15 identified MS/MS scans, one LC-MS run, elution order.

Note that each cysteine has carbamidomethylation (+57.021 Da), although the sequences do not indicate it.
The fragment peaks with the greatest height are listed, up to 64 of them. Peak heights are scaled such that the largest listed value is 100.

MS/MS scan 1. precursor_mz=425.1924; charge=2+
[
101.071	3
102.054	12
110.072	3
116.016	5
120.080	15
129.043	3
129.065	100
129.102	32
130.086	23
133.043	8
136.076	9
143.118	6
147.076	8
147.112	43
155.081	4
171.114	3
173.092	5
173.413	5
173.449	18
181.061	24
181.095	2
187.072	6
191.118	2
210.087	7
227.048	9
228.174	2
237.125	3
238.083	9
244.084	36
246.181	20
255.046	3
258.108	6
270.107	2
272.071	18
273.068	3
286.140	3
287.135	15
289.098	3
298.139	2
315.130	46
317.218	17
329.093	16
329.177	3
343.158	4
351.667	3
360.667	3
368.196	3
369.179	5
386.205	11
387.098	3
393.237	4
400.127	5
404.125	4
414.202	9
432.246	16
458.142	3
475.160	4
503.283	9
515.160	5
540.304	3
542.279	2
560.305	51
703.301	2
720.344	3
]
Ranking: {"ECGADAVK": "99%"}
Modifications: only the fixed ones
Calculated monoisotopic mass: 848.3698 Da
Precursor error: +0.5 ppm
Intensity explained: 49%
Marked peaks:
102.054 → a1
129.102 → y1-H2O
130.086 → y1-NH3
133.043 → imm(C(cam))
147.112 → y1
246.181 → y2
258.108 → int(ADA)
272.071 → b2-H2O
286.140 → int(DAV)
289.098 → int(CGA)
315.130 → int(GADA)
317.218 → y3
329.093 → b3-H2O
351.667 → y7-H2O++
360.667 → y7++
400.127 → b4-H2O
404.125 → int(CGAD)
432.246 → y4
503.283 → y5
515.160 → b5-H2O
560.305 → y6
703.301 → y7-NH3

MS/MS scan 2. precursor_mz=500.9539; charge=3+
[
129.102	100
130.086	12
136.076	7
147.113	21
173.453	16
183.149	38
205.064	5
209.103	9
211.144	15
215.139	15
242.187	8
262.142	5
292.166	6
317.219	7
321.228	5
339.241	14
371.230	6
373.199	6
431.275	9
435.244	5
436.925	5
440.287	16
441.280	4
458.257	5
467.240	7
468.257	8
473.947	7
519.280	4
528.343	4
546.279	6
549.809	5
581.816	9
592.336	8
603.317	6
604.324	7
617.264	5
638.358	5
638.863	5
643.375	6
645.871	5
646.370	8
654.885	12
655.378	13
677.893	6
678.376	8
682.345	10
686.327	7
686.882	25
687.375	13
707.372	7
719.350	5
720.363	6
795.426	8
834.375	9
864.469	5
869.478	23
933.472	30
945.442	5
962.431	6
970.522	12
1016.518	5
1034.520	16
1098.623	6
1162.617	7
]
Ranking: {"KPIKTPEDM[Oxidation]KGLK": "99%"}
Modifications: oxidation on M9
Calculated monoisotopic mass: 1499.8382 Da
Precursor error: +1.1 ppm
Intensity explained: 56%
Marked peaks:
129.102 → y1-H2O
130.086 → y1-NH3
147.113 → y1
242.187 → y2-H2O
317.219 → y3
321.228 → b3-H2O
339.241 → b3
435.244 → y8-CH4SO++
440.287 → int(PIKT)
458.257 → y12+++
467.240 → y8++
549.809 → y10-CH4SO++
581.816 → y10++
617.264 → int(PEDM[Oxidation]K)
638.358 → y11++
638.863 → y11++ isotope
643.375 → y6-CH4SO
654.885 → y12-CH4SO++
678.376 → y12-NH3++
686.882 → y12++
707.372 → y6
869.478 → y8-CH4SO
933.472 → y8
970.522 → y9-CH4SO
1016.518 → y9-H2O
1034.520 → y9
1098.623 → y10-CH4SO
1162.617 → y10

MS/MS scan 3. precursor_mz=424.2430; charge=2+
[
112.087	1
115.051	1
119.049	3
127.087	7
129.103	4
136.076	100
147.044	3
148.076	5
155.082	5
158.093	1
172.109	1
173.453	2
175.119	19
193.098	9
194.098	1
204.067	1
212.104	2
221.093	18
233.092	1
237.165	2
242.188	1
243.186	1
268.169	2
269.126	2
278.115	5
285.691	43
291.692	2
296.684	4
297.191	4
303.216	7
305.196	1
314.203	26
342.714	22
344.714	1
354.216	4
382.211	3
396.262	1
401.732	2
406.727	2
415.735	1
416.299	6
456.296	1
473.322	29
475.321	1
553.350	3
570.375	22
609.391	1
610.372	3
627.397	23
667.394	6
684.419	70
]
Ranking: {"YGGPGLKR": "99%"}
Modifications: none
Calculated monoisotopic mass: 846.4712 Da
Precursor error: +0.3 ppm
Intensity explained: 90%
Marked peaks:
112.087 → imm(R-NH3)
115.051 → int(GG)
127.087 → int(GP-CO)
136.076 → imm(Y)
155.082 → int(GP)
158.093 → y1-NH3
175.119 → y1
193.098 → a2
212.104 → int(GGP)
221.093 → b2
237.165 → y4++
242.188 → int(LK)
268.169 → int(PGL)
269.126 → int(GGPG)
278.115 → b3
285.691 → y5++
303.216 → y2
314.203 → y6++
342.714 → y7++
396.262 → int(PGLK)
415.735 → precursor-NH3++
416.299 → y3
456.296 → y4-NH3
473.322 → y4
553.350 → y5-NH3
570.375 → y5
610.372 → y6-NH3
627.397 → y6
667.394 → y7-NH3
684.419 → y7

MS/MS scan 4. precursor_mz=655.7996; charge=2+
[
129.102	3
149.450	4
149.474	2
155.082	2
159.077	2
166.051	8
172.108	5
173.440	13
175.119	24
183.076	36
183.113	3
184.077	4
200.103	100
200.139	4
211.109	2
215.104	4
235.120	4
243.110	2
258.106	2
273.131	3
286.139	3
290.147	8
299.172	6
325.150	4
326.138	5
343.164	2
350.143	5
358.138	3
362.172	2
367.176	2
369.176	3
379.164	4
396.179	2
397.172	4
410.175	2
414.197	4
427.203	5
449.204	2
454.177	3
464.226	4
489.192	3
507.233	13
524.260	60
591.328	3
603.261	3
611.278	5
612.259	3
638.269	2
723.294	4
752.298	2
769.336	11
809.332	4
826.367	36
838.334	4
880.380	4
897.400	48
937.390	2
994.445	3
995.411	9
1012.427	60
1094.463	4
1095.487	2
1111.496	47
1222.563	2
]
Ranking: {"AQVDAGNMPHDR": "99%"}
Modifications: none
Calculated monoisotopic mass: 1309.5833 Da
Precursor error: +1.0 ppm
Intensity explained: 81%
Marked peaks:
172.108 → a2
175.119 → y1
183.076 → b2-NH3
184.077 → b2-NH3 isotope
200.103 → b2
215.104 → int(VD)
235.120 → int(PH)
243.110 → int(AGN)
286.139 → int(VDA)
290.147 → y2
299.172 → b3
343.164 → int(QVD)
358.138 → int(DAGN)
397.172 → b4-NH3
410.175 → y3-NH3
414.197 → b4
427.203 → y3
449.204 → y8++
507.233 → y4-NH3
524.260 → y4
611.278 → y11-H2O++
638.269 → y5-NH3
769.336 → y6
809.332 → y7-NH3
826.367 → y7
880.380 → y8-NH3
897.400 → y8
1012.427 → y9
1094.463 → y10-NH3
1111.496 → y10

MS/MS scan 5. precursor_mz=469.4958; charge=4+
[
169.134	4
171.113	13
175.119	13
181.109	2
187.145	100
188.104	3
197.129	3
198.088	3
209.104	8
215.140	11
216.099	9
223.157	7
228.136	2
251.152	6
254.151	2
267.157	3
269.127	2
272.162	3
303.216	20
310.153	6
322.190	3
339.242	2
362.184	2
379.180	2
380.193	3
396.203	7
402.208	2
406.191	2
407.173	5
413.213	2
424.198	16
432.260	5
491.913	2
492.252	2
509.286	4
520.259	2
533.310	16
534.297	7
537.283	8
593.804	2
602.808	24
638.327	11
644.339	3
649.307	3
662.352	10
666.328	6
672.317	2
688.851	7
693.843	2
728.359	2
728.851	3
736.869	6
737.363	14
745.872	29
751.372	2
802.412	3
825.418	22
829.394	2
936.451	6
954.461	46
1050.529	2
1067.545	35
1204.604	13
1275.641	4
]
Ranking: {"GITINTAHIEYETEKR": "99%"}
Modifications: none
Calculated monoisotopic mass: 1873.9534 Da
Precursor error: +0.4 ppm
Intensity explained: 88%
Marked peaks:
171.113 → b2
175.119 → y1
181.109 → int(AH-CO)
187.145 → int(IT-CO)
188.104 → int(NT-CO)
197.129 → int(IT-H2O)
198.088 → int(NT-H2O)
209.104 → int(AH)
215.140 → int(IT)
216.099 → int(NT)
223.157 → int(HI-CO)
228.136 → int(IN)
251.152 → int(HI)
254.151 → b3-H2O
267.157 → y4++
272.162 → b3
303.216 → y2
310.153 → int(TAH)
322.190 → int(AHI)
362.184 → int(HIE-H2O)
380.193 → int(HIE)
402.208 → y9+++
413.213 → y6++
424.198 → int(NTAH)
432.260 → y3
533.310 → y4
593.804 → y9-H2O++
602.808 → y9++
638.327 → y10++
644.339 → y5-H2O
662.352 → y5
688.851 → y11++
736.869 → y12-H2O++
737.363 → y12-NH3++
745.872 → y12++
802.412 → y13++
825.418 → y6
936.451 → y7-H2O
954.461 → y7
1050.529 → y8-NH3
1067.545 → y8
1204.604 → y9
1275.641 → y10

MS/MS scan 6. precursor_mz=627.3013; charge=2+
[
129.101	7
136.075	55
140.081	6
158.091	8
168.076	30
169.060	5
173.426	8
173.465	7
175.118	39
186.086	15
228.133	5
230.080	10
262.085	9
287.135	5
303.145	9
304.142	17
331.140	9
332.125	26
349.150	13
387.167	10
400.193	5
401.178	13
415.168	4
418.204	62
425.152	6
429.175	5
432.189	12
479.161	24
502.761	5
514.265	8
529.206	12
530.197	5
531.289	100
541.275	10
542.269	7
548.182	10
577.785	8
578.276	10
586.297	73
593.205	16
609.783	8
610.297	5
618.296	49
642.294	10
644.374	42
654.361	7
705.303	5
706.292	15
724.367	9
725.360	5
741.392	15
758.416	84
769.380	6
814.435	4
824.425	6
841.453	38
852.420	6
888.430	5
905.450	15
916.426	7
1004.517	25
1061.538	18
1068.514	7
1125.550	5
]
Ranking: {"QGYM[Oxidation]NLLNER": "99%"}
Modifications: oxidation on M4
Calculated monoisotopic mass: 1252.5870 Da
Precursor error: +0.8 ppm
Intensity explained: 72%
Marked peaks:
136.075 → imm(Y)
158.091 → a2
168.076 → b2-H2O
169.060 → b2-NH3
175.118 → y1
186.086 → b2
228.133 → int(NL)
262.085 → int(M[Oxidation]N)
287.135 → y2-NH3
331.140 → b3-H2O
332.125 → b3-NH3
349.150 → b3
400.193 → y3-H2O
401.178 → y3-NH3
418.204 → y3
425.152 → int(YM[Oxidation]N)
432.189 → b4-CH4SO
479.161 → b4-NH3
514.265 → y4-NH3
531.289 → y4
593.205 → b5-NH3
618.296 → precursor-H2O++
644.374 → y5
705.303 → b6-H2O
706.292 → b6-NH3
741.392 → y6-NH3
758.416 → y6
841.453 → y7-CH4SO
888.430 → y7-NH3
905.450 → y7
1004.517 → y8-CH4SO
1061.538 → y9-CH4SO
1068.514 → y8

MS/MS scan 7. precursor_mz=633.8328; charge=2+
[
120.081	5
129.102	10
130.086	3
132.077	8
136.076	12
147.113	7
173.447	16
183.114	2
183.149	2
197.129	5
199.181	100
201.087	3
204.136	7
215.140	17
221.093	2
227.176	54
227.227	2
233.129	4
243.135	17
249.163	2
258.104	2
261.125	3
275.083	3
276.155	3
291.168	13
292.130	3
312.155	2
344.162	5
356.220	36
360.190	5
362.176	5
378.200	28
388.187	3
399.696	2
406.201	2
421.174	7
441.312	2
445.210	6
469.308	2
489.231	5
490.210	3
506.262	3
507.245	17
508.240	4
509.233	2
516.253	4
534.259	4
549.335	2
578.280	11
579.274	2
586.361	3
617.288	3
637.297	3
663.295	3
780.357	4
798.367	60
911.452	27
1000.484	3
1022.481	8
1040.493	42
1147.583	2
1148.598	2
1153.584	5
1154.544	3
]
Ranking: {"IIEIYGAESSGK": "99%"}
Modifications: none
Calculated monoisotopic mass: 1265.6503 Da
Precursor error: +0.6 ppm
Intensity explained: 81%
Marked peaks:
129.102 → y1-H2O
130.086 → y1-NH3
136.076 → imm(Y)
147.113 → y1
199.181 → a2
201.087 → int(AE)
204.136 → y2
215.140 → int(IE-CO)
221.093 → int(YG)
227.176 → b2
243.135 → int(IE)
291.168 → y3
292.130 → int(YGA)
356.220 → b3
360.190 → y4-H2O
378.200 → y4
388.187 → int(EIY-H2O)
406.201 → int(EIY)
421.174 → int(YGAE)
441.312 → a4
469.308 → b4
489.231 → y5-H2O
507.245 → y5
578.280 → y6
617.288 → y7-H2O
780.357 → y8-H2O
798.367 → y8
911.452 → y9
1022.481 → y10-H2O
1040.493 → y10
1153.584 → y11

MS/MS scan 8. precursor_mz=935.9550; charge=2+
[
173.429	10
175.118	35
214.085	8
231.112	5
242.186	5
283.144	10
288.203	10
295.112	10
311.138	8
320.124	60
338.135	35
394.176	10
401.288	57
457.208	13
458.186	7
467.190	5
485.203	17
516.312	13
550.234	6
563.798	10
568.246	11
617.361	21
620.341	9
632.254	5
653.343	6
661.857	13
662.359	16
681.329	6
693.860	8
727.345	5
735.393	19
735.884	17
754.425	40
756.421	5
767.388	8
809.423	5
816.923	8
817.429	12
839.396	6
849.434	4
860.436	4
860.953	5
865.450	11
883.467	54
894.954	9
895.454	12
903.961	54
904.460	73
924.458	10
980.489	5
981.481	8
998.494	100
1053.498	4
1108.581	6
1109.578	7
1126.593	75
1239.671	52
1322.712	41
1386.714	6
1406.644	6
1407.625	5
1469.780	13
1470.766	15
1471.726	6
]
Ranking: {"SSYFM[Oxidation]LKDEHTDLLR": "99%"}
Modifications: oxidation on M5
Calculated monoisotopic mass: 1869.8931 Da
Precursor error: +1.3 ppm
Intensity explained: 83%
Marked peaks:
175.118 → y1
242.186 → int(LK)
283.144 → int(YF-CO)
288.203 → y2
295.112 → int(FM[Oxidation])
311.138 → int(YF)
320.124 → b3-H2O
338.135 → b3
401.288 → y3
457.208 → a4
467.190 → b4-H2O
485.203 → b4
516.312 → y4
550.234 → b9-H2O++
563.798 → y9++
617.361 → y5
620.341 → y10++
661.857 → y11-CH4SO++
662.359 → y11-CH4SO++ isotope
681.329 → b6-CH4SO
693.860 → y11++
735.393 → y12-CH4SO++
754.425 → y6
767.388 → y12++
809.423 → b7-CH4SO
865.450 → y7-H2O
883.467 → y7
903.961 → precursor-CH4SO++
904.460 → precursor-CH4SO++ isotope
980.489 → y8-H2O
998.494 → y8
1053.498 → b9-CH4SO
1108.581 → y9-H2O
1109.578 → y9-H2O isotope
1126.593 → y9
1239.671 → y10
1322.712 → y11-CH4SO
1386.714 → y11
1469.780 → y12-CH4SO

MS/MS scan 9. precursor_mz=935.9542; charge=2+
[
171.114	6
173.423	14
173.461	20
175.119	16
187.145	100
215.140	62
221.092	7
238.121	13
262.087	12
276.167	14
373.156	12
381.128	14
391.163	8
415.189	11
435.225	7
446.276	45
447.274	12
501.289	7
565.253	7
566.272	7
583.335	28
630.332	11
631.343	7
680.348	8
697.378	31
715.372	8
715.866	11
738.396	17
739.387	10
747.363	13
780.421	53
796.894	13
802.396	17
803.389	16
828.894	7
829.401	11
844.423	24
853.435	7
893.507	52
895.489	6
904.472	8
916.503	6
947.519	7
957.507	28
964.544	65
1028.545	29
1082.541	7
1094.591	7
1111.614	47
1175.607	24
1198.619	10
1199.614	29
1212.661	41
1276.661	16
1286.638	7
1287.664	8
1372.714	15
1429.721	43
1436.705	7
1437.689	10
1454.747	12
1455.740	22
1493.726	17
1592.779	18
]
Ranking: {"TLYGCTFALM[Oxidation]NHGLTR": "99%"}
Modifications: oxidation on M10
Calculated monoisotopic mass: 1869.8866 Da
Precursor error: +3.9 ppm
Intensity explained: 69%
Marked peaks:
175.119 → y1
187.145 → a2
215.140 → b2
276.167 → y2
381.128 → int(YGC)
435.225 → b4
446.276 → y4
583.335 → y5
630.332 → y11-NH3++
680.348 → y6-NH3
697.378 → y6
747.363 → y13++
780.421 → y7-CH4SO
796.894 → y14-CH4SO++
828.894 → y14++
829.401 → y14++ isotope
844.423 → y7
893.507 → y8-CH4SO
957.507 → y8
964.544 → y9-CH4SO
1028.545 → y9
1111.614 → y10-CH4SO
1175.607 → y10
1212.661 → y11-CH4SO
1276.661 → y11
1429.721 → y13-CH4SO
1436.705 → y12
1493.726 → y13
1592.779 → y14-CH4SO

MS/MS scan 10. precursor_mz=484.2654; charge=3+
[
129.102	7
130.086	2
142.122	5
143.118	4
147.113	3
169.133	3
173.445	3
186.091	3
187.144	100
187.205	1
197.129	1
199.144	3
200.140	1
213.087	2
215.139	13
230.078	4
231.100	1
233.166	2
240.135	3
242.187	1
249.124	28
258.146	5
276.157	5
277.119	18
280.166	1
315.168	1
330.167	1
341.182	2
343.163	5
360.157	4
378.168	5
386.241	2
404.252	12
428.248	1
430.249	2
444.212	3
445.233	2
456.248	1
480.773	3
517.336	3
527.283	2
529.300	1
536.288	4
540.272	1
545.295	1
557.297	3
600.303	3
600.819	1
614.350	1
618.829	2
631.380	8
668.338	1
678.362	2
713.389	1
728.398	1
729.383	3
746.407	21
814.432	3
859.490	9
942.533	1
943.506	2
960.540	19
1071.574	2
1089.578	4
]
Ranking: {"TIFETIDNIKEK": "99%"}
Modifications: none
Calculated monoisotopic mass: 1449.7715 Da
Precursor error: +2.0 ppm
Intensity explained: 85%
Marked peaks:
129.102 → y1-H2O
130.086 → y1-NH3
147.113 → y1
187.144 → a2
197.129 → b2-H2O
213.087 → int(ET-H2O)
215.139 → b2
230.078 → int(DN)
231.100 → int(ET)
242.187 → int(IK)
249.124 → int(FE-CO)
258.146 → y2-H2O
276.157 → y2
277.119 → int(FE)
330.167 → int(TID)
343.163 → int(IDN)
360.157 → int(FET-H2O)
378.168 → int(FET)
386.241 → y3-H2O
404.252 → y3
430.249 → y7++
444.212 → int(TIDN)
456.248 → int(IDNI)
480.773 → y8++
517.336 → y4
536.288 → y9-H2O++
545.295 → y9++
614.350 → y5-NH3
618.829 → y10++
631.380 → y5
728.398 → y6-H2O
729.383 → y6-NH3
746.407 → y6
859.490 → y7
942.533 → y8-H2O
943.506 → y8-NH3
960.540 → y8
1071.574 → y9-H2O
1089.578 → y9

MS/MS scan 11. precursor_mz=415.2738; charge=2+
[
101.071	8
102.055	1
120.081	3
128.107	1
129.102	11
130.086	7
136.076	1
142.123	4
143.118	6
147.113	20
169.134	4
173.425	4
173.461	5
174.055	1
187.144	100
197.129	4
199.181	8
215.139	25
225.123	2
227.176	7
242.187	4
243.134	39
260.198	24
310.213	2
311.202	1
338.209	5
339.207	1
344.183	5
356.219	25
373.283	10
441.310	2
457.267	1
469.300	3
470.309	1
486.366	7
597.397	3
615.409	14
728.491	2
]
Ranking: {"TLEIIIK": "98%"}
Modifications: none
Calculated monoisotopic mass: 828.5321 Da
Precursor error: +1.2 ppm
Intensity explained: 88%
Marked peaks:
102.055 → imm(E)
129.102 → y1-H2O
130.086 → y1-NH3
147.113 → y1
187.144 → a2
197.129 → b2-H2O
199.181 → int(II-CO)
215.139 → b2
225.123 → int(LE-H2O)
227.176 → int(II)
242.187 → y2-H2O
243.134 → int(LE)
260.198 → y2
338.209 → int(LEI-H2O)
344.183 → b3
356.219 → int(LEI)
373.283 → y3
457.267 → b4
469.300 → int(LEII)
486.366 → y4
597.397 → y5-H2O
615.409 → y5
728.491 → y6

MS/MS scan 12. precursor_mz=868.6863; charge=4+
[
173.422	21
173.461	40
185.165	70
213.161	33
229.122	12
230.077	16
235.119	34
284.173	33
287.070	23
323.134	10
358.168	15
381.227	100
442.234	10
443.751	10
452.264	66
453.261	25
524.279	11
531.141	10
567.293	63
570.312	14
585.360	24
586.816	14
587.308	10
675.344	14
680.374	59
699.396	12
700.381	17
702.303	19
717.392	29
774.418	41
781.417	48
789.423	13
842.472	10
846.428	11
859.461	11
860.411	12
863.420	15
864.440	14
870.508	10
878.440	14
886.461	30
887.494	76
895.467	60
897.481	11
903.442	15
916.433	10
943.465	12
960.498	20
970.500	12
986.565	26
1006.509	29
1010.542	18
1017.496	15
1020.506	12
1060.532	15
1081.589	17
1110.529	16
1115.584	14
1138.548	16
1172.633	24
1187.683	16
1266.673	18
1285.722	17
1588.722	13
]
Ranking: {"VLNDKFGIVEGLM[Oxidation]TTIHAYTNDQNTLDAPHK": "99%"}
Modifications: oxidation on M13
Calculated monoisotopic mass: 3470.7140 Da
Precursor error: +0.6 ppm
Intensity explained: 60%
Marked peaks:
185.165 → a2
213.161 → b2
230.077 → int(ND)
235.119 → int(PH)
284.173 → y2
381.227 → y3
442.234 → b4
452.264 → y4
567.293 → y5
586.816 → b11++
680.374 → y6
699.396 → b6-H2O
717.392 → b6
774.418 → b7
781.417 → y7
864.440 → precursor-NH3++++
878.440 → y8-NH3
887.494 → b8
895.467 → y8
986.565 → b9
1006.509 → y9-NH3
1020.506 → y18++
1138.548 → y10
1172.633 → b11
1285.722 → b12

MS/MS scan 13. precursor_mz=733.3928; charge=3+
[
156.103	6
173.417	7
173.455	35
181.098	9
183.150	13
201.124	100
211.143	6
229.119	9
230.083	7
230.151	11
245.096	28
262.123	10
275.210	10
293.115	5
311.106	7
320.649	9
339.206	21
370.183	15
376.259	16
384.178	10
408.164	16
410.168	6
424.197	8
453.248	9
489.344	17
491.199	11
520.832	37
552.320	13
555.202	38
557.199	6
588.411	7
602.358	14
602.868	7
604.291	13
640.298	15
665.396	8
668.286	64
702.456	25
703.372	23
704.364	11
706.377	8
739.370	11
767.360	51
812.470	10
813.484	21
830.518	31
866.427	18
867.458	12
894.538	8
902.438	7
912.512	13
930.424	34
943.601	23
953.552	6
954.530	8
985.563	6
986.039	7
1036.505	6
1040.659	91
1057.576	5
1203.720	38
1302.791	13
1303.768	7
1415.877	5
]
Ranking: {"DIPM[Oxidation]YM[Oxidation]IVYPLQNVITKK": "99%"}
Modifications: oxidation on M4 and oxidation on M6
Calculated monoisotopic mass: 2197.1527 Da
Precursor error: +1.8 ppm
Intensity explained: 59%
Marked peaks:
201.124 → a2
229.119 → b2
230.151 → int(TK)
245.096 → int(PM[Oxidation])
275.210 → y2
339.206 → int(PLQ)
376.259 → y3
408.164 → int(PM[Oxidation]Y)
424.197 → int(YM[Oxidation]I)
453.248 → int(PLQN)
489.344 → y4
520.832 → y9++
552.320 → int(PLQNV)
555.202 → int(PM[Oxidation]YM[Oxidation])
588.411 → y5
602.358 → y10++
668.286 → int(PM[Oxidation]YM[Oxidation]I)
702.456 → y6
813.484 → y7-NH3
830.518 → y7
943.601 → y8
1040.659 → y9
1203.720 → y10
1302.791 → y11
1415.877 → y12

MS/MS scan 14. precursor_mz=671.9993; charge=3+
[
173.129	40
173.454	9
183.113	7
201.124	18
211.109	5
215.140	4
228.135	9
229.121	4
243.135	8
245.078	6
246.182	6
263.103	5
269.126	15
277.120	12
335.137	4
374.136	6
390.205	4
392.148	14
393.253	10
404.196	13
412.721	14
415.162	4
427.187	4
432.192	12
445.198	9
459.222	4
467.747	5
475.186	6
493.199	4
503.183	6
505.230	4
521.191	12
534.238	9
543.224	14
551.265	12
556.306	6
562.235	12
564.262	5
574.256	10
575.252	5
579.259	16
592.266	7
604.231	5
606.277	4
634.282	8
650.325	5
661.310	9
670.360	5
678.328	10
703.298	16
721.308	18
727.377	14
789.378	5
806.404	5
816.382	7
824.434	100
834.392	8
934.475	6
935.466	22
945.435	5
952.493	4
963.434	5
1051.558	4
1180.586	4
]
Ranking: {"TVEDFEIEVQPGNYFVK": "99%"}
Modifications: none
Calculated monoisotopic mass: 2012.9731 Da
Precursor error: +1.5 ppm
Intensity explained: 75%
Marked peaks:
173.129 → a2
183.113 → b2-H2O
201.124 → b2
211.109 → int(VE-H2O)
215.140 → int(EI-CO)
228.135 → int(VQ)
229.121 → int(VE)
243.135 → int(EI)
245.078 → int(ED)
246.182 → y2
263.103 → int(DF)
269.126 → int(PGN)
277.120 → int(FE)
335.137 → int(GNY)
374.136 → int(EDF-H2O)
390.205 → int(FEI)
392.148 → int(EDF)
393.253 → y3
412.721 → y7++
427.187 → b4-H2O
432.192 → int(PGNY)
445.198 → b4
505.230 → int(DFEI)
521.191 → int(EDFE)
574.256 → b5-H2O
579.259 → int(PGNYF)
592.266 → b5
670.360 → y5
678.328 → int(PGNYFV)
703.298 → b6-H2O
721.308 → b6
727.377 → y6
816.382 → b7-H2O
824.434 → y7
834.392 → b7
935.466 → y8-NH3
945.435 → b8-H2O
952.493 → y8
963.434 → b8
1051.558 → y9

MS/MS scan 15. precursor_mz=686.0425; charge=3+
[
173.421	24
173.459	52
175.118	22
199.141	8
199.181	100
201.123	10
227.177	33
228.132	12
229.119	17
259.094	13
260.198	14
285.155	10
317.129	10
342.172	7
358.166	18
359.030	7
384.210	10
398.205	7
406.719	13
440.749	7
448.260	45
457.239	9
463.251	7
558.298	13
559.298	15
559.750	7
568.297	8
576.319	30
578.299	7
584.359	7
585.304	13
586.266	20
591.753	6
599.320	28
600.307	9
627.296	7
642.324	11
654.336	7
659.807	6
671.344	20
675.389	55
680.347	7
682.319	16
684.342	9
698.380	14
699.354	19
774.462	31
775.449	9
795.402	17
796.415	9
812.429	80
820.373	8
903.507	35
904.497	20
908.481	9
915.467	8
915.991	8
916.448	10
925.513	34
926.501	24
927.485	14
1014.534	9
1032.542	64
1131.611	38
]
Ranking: {"LINDKNNIVEEVVQGMIK": "99%"}
Modifications: none
Calculated monoisotopic mass: 2055.1034 Da
Precursor error: +1.1 ppm
Intensity explained: 59%
Marked peaks:
199.181 → a2
201.123 → int(VE-CO)
227.177 → b2
229.119 → int(VE)
259.094 → int(EE)
260.198 → y2
285.155 → int(VQG)
317.129 → int(QGM)
398.205 → b7-NH3++
406.719 → b7++
448.260 → y4
559.298 → y5-NH3
576.319 → y5
675.389 → y6
698.380 → b6
774.462 → y7
795.402 → b7-NH3
796.415 → b14-NH3++
812.429 → b7
903.507 → y8
908.481 → b8-NH3
925.513 → b8
1014.534 → y9-H2O
1032.542 → y9
1131.611 → y10

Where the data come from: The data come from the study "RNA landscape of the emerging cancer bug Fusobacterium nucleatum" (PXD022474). Sample organism: Fusobacterium nucleatum subsp. nucleatum ATCC 23726. The sample: strain: ATCC 23726. enzyme=trypsin. Setup: Orbitrap Fusion, HCD.